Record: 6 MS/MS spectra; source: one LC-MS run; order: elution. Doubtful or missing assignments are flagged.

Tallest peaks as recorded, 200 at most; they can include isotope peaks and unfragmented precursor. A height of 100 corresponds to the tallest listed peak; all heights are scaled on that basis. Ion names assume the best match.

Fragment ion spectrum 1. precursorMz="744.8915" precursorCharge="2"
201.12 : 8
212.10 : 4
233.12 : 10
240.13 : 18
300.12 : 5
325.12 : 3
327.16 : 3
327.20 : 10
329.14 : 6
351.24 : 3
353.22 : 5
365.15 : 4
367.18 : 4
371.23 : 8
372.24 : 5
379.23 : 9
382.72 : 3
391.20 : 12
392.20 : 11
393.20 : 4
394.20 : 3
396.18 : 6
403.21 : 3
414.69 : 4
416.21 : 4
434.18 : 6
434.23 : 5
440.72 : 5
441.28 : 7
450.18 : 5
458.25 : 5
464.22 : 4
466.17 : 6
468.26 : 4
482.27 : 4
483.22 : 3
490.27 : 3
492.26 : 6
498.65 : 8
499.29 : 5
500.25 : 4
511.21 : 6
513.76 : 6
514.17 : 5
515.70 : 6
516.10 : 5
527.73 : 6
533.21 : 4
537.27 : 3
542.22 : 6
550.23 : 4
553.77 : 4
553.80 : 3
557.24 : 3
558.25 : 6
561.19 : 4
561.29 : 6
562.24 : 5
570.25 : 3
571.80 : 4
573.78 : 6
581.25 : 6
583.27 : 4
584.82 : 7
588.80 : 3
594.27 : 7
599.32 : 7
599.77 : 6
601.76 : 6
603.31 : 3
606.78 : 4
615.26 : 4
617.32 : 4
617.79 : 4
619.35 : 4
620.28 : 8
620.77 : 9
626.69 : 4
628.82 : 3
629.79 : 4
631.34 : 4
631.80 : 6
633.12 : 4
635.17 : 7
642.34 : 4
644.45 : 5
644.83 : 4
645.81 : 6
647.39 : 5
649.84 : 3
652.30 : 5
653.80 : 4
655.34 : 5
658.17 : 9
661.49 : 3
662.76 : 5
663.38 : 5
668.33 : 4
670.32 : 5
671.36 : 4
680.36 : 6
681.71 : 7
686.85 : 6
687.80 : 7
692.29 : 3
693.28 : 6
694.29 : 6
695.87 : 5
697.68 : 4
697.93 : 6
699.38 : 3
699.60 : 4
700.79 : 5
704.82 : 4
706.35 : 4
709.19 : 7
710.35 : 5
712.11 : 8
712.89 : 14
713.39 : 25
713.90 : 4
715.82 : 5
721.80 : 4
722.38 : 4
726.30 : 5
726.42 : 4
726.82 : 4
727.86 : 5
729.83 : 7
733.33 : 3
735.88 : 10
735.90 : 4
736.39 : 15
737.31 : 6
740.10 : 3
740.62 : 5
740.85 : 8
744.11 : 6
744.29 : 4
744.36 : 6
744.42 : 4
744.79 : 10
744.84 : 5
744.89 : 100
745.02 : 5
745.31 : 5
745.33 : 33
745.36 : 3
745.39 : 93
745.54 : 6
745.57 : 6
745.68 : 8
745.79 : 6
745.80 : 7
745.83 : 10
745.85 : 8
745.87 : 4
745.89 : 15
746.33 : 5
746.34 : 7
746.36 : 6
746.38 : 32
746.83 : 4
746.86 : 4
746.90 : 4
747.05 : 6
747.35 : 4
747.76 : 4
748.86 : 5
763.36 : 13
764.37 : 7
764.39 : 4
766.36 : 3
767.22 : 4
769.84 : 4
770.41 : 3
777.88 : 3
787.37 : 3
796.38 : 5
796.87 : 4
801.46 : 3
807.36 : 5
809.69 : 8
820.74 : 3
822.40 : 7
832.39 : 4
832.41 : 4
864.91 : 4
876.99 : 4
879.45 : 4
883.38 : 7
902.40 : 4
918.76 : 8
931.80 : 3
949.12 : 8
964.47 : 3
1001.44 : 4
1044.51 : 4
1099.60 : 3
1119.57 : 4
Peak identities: nothing assigned
Putative peptide: unknown

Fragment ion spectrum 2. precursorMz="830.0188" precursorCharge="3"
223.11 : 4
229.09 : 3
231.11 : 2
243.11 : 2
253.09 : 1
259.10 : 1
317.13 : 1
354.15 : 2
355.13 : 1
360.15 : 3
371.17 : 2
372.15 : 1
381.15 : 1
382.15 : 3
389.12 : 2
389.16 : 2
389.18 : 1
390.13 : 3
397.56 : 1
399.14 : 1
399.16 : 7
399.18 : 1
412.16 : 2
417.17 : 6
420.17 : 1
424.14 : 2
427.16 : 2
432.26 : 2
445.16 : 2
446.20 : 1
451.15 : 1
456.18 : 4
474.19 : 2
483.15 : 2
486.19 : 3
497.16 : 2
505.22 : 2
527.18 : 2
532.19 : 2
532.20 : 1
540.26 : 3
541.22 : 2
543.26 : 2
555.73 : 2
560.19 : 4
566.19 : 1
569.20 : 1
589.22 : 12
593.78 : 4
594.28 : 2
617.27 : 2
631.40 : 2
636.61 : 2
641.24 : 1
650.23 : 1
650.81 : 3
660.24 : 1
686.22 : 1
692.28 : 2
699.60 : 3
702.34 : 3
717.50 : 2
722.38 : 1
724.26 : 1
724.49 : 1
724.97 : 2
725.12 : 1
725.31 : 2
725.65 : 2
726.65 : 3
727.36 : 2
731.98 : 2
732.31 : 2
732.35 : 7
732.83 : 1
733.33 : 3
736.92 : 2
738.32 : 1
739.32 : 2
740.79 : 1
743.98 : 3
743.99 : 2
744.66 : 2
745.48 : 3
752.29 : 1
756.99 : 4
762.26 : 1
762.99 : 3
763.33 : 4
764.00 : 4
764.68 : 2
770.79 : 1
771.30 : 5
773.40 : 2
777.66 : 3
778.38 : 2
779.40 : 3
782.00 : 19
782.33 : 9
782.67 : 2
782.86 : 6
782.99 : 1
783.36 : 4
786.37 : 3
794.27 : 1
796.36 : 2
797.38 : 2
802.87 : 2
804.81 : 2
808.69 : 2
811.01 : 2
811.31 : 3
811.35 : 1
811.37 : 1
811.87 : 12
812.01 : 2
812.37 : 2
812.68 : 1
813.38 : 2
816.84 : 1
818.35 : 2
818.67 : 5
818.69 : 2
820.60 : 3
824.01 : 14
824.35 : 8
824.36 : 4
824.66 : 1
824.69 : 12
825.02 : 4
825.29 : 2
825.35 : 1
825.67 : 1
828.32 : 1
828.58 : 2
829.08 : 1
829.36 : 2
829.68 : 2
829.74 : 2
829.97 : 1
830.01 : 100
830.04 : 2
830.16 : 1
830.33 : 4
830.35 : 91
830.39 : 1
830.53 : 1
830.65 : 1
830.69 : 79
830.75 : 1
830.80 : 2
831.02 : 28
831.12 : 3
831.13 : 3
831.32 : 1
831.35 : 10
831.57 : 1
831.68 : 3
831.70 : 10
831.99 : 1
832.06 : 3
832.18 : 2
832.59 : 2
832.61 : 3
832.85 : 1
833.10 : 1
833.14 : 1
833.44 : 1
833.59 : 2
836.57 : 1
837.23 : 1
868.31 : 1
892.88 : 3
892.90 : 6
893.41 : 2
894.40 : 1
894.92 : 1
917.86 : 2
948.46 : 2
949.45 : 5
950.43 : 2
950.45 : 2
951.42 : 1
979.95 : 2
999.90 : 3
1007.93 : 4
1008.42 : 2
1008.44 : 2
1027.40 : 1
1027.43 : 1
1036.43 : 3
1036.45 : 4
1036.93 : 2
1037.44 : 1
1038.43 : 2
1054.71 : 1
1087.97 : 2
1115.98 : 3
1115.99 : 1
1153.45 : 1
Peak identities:
mz,ion
948.46,y12
543.26,y13(2+)
593.78,y14(2+)
650.81,y15(2+)
732.35,y16(2+)
782.86,y17(2+)
811.37,y18(2+)
892.90,y19(2+)
1007.93,y21(2+)
1036.45,y22(2+)
762.99,y25(3+)
782.00,y26(3+)
811.01,y27(3+)
259.10,b4
417.17,b6
474.19,b7
589.22,b8
770.79,b16(2+)
802.87,y18-17(2+)
1027.43,y22-18(2+)
399.16,b6-18
456.18,b7-18
686.22,b9-18
389.18,a6
446.20,a7
824.01,precursor-18(3+)
830.01,precursor(3+)
229.09,internal-GGGG
451.15,internal-GDDY
594.28,y14(2+) 13C
763.33,y25(3+) 13C
782.33,y26(3+) 13C
782.67,y26(3+) 13C2
783.36,y17(2+) 13C
824.35,precursor-18(3+) 13C
824.69,precursor-18(3+) 13C2
825.02,precursor-18(3+) 13C3
893.41,y19(2+) 13C
1008.42,y21(2+) 13C
Putative peptide: GSGGGTGDDYGTYNTHGGGGGMTGAVGK
ID confidence: 90%
Mods: none | Protein's organism: Cicer arietinum | Termini: one end was not made by the enzyme

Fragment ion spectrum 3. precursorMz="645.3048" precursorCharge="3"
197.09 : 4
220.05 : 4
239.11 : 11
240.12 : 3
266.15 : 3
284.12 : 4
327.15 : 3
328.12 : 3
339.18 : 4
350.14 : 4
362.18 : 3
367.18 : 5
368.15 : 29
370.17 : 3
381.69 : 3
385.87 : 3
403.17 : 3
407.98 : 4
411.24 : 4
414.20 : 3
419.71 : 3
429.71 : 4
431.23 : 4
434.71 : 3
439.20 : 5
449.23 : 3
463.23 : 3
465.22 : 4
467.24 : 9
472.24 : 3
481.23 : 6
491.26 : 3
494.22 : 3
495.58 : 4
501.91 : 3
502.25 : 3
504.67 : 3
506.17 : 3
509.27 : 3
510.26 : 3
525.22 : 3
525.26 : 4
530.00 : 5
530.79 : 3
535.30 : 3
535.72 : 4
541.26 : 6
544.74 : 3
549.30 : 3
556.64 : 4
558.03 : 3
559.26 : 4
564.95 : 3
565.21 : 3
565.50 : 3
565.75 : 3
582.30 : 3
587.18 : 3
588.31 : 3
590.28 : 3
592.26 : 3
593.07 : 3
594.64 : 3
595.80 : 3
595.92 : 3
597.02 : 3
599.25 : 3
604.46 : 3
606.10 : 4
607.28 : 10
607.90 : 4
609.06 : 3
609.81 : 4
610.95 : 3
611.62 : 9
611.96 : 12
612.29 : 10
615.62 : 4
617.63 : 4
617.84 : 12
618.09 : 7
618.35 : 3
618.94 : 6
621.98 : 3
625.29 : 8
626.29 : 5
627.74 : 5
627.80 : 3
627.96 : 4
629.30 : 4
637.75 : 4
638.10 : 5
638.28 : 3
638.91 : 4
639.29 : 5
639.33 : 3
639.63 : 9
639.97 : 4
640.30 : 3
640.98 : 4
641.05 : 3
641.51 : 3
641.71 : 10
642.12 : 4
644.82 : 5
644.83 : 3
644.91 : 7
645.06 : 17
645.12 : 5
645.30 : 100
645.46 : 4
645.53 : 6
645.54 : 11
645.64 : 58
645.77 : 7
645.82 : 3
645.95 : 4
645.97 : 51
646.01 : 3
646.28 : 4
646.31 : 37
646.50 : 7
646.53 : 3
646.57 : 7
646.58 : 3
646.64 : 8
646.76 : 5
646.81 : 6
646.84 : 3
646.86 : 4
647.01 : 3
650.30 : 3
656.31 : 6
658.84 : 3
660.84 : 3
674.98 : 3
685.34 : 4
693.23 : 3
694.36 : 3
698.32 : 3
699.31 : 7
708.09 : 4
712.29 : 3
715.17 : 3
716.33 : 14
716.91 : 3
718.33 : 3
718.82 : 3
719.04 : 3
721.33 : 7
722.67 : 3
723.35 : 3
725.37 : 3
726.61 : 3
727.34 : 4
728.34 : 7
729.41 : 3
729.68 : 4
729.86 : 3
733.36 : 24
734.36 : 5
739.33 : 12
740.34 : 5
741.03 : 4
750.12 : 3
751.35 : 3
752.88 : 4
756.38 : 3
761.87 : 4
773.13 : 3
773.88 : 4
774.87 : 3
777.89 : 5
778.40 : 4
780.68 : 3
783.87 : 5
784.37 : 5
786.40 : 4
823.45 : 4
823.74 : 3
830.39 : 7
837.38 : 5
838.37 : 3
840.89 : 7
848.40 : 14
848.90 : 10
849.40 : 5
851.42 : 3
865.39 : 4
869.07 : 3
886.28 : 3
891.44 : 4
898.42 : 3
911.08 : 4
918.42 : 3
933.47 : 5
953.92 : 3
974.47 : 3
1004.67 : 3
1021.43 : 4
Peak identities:
mz,ion
733.36,y6
367.18,y6(2+)
933.47,y8
467.24,y8(2+)
727.34,y13(2+)
783.87,y14(2+)
848.40,y15(2+)
611.62,y16(3+)
239.11,b2
368.15,b3
481.23,b4
625.29,b6
739.33,b7
370.17,b7(2+)
544.74,b10(2+)
837.38,b15(2+)
629.30,y5-17
716.33,y6-17
718.33,y13-18(2+)
718.82,y13-17(2+)
774.87,y14-18(2+)
350.14,b3-18
463.23,b4-18
607.28,b6-18
721.33,b7-18
434.71,b8-18(2+)
535.72,b10-18(2+)
592.26,b11-18(2+)
639.29,precursor-18(3+)
639.63,precursor-17(3+)
645.30,precursor(3+)
240.12,b2 13C
611.96,y16(3+) 13C
612.29,y16(3+) 13C2
639.97,precursor-17(3+) 13C
740.34,b7 13C
784.37,y14(2+) 13C
848.90,y15(2+) 13C
Putative peptide: THELGSNFDSLSDRNNK
ID confidence: 99%
Mods: none | Protein's organism: Cicer arietinum | Termini: one end was not made by the enzyme

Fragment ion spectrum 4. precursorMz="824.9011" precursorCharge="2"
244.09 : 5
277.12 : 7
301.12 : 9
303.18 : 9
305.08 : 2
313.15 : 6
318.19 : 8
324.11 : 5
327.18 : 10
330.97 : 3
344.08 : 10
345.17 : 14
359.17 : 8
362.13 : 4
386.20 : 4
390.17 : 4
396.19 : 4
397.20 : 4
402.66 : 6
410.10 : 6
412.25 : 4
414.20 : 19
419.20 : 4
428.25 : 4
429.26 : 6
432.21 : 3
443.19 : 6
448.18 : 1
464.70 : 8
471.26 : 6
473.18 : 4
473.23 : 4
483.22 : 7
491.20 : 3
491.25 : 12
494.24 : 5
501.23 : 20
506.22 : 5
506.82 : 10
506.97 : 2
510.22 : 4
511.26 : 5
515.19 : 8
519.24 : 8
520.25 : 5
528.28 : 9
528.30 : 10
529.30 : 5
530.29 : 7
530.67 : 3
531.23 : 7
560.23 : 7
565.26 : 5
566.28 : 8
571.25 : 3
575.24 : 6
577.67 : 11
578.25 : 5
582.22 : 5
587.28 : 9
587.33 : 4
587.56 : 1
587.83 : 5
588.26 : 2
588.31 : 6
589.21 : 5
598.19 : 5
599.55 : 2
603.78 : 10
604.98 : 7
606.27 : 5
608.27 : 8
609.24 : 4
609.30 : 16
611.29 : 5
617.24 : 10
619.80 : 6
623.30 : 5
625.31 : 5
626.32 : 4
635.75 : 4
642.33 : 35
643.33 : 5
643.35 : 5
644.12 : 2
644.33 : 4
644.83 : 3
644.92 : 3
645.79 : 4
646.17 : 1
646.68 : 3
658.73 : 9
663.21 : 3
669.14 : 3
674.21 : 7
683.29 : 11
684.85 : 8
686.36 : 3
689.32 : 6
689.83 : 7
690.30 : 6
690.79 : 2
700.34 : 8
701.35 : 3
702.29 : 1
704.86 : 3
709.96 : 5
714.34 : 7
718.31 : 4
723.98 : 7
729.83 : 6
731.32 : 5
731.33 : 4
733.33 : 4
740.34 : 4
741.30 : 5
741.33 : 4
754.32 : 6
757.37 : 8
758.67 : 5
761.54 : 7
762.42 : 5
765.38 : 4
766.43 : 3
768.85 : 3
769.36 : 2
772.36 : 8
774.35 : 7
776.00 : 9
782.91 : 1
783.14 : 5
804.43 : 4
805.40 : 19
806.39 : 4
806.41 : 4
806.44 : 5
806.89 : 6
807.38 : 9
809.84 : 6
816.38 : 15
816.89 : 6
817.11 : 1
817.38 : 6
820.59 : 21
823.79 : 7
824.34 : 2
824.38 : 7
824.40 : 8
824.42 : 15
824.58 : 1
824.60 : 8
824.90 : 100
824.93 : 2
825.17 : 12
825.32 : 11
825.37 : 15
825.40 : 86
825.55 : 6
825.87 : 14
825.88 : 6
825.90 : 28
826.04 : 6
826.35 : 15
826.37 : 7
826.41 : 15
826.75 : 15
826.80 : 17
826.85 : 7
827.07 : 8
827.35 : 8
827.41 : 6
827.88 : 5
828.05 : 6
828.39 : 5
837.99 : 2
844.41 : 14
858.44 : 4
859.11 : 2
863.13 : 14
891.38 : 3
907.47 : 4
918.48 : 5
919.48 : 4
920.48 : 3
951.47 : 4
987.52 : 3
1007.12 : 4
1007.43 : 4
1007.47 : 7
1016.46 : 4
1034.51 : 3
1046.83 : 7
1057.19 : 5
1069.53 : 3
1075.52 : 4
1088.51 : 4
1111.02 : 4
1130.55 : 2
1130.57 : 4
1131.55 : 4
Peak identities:
mz,ion
303.18,y3
528.28,y5
642.33,y6
805.40,y7
918.48,y8
1130.57,y10
609.30,y11(2+)
345.17,b4
432.21,b5
519.24,b6
731.32,b8
844.41,b9
1007.47,b10
511.26,y5-17
625.31,y6-17
731.33,y14-17(2+)
414.20,b5-18
501.23,b6-18
491.25,a6
816.38,precursor-17(2+)
824.90,precursor(2+)
520.25,b6 13C
643.33,y6 13C
806.41,y7 13C
816.89,precursor-17(2+) 13C
919.48,y8 13C
920.48,y8 13C2
Putative peptide: IGSSSSPDIYNPQAGR
ID confidence: 99%
Mods: none | Termini: one end was not made by the enzyme

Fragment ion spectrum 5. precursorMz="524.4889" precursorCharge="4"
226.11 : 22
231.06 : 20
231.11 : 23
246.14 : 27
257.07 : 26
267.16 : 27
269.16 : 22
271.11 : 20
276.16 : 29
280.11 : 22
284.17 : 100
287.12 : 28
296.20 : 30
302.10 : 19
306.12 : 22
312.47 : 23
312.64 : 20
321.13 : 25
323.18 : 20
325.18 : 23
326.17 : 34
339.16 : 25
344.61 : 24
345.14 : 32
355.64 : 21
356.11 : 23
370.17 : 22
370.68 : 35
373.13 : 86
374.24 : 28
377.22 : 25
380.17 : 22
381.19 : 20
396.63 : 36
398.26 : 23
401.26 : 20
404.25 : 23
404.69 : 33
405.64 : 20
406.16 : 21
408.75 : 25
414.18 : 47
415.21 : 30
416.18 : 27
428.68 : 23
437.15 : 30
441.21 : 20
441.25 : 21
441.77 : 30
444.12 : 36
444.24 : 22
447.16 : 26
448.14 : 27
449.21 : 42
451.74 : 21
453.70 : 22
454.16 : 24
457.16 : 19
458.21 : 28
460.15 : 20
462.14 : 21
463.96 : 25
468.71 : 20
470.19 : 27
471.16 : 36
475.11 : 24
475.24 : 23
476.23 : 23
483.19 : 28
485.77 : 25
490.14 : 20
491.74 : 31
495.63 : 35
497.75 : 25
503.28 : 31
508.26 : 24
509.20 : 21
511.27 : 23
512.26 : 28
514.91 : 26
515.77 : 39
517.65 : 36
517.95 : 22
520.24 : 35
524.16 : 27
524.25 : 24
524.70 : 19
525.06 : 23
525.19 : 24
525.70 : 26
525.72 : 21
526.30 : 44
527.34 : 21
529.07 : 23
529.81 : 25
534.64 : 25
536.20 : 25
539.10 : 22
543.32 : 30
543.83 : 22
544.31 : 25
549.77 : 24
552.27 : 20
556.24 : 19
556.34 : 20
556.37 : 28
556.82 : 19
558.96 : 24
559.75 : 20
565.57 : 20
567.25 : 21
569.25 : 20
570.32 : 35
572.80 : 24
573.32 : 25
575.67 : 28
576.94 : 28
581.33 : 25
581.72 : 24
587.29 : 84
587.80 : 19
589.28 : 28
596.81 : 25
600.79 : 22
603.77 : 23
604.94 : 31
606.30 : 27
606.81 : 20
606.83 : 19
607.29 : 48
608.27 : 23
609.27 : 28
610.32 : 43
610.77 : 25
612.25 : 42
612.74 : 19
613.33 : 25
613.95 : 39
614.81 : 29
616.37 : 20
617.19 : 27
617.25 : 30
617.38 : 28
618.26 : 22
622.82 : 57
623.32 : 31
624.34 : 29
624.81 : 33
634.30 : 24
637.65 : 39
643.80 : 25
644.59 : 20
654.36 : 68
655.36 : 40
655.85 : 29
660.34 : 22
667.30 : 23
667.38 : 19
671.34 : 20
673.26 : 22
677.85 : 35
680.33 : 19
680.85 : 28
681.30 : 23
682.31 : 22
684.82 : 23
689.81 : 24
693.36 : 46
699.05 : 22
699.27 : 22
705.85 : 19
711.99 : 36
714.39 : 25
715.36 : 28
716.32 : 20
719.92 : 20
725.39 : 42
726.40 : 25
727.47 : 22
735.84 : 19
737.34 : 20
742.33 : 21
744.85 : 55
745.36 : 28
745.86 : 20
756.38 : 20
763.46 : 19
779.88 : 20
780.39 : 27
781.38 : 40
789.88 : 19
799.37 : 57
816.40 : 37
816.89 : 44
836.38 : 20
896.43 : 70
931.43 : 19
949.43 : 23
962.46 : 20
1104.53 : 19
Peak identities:
mz,ion
284.17,y2
654.36,y6
725.39,y7
622.82,y11(2+)
680.33,y12(2+)
744.85,y13(2+)
780.39,y14(2+)
536.20,b5
612.25,b11(2+)
671.34,y12-18(2+)
735.84,y13-18(2+)
447.16,b4-18
520.24,precursor-17(4+)
623.32,y11(2+) 13C
655.36,y6 13C
726.40,y7 13C
745.36,y13(2+) 13C
745.86,y13(2+) 13C2
Putative peptide: YADDAAEDTRDFAGEAIHK
ID confidence: 90%
Mods: none | Protein's organism: Cicer arietinum | Termini: one end was not made by the enzyme

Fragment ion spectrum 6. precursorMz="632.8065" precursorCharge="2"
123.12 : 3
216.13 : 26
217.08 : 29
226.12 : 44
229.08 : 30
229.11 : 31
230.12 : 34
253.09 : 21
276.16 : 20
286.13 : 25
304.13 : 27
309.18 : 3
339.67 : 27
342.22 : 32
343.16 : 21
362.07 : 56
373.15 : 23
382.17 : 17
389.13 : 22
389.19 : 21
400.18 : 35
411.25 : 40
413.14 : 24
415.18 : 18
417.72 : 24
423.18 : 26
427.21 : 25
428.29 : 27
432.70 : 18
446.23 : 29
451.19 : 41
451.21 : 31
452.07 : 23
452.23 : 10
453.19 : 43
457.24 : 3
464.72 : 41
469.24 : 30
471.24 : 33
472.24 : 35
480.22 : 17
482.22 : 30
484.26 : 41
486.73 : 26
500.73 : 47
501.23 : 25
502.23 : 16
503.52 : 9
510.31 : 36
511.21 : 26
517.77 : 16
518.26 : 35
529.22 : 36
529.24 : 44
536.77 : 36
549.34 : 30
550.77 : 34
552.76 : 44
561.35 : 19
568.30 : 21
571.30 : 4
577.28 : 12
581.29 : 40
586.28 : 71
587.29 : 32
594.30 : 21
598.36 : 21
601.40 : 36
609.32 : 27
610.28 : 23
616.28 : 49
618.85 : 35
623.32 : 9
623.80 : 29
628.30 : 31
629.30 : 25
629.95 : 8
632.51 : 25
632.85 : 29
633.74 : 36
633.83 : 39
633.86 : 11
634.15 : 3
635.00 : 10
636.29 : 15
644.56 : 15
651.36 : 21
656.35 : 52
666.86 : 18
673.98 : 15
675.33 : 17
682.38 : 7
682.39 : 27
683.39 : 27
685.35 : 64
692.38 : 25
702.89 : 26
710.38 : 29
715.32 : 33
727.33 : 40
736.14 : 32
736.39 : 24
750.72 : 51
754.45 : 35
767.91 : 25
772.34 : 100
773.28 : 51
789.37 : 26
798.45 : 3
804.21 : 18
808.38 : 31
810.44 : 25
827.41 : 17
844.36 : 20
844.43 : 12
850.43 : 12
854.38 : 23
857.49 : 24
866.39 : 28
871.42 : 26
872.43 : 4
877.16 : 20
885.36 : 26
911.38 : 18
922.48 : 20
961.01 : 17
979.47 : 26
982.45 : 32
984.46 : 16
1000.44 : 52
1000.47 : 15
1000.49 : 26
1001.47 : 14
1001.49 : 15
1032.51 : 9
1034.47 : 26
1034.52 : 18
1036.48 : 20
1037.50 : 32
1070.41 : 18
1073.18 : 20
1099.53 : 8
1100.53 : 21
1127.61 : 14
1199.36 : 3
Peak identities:
mz,ion
736.39,y6
850.43,y7
979.47,y8
1036.48,y9
229.11,b2
286.13,b3
415.18,b4
529.22,b5
628.30,b6
871.42,b8
1000.44,b9
500.73,b9(2+)
1099.53,b10
511.21,b5-18
610.28,b6-18
854.38,b8-17
427.21,b8-18(2+)
982.45,b9-18
501.23,a5
623.80,precursor-18(2+)
502.23,a5 13C
629.30,b6 13C
872.43,b8 13C
Putative peptide: VEGENVKDEVF
ID confidence: 90%
Mods: none | Protein's organism: Cicer arietinum | Termini: one end was not made by the enzyme

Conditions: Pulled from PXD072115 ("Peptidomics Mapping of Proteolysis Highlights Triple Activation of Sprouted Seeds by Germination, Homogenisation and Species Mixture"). Spectrometer: timsTOF Pro.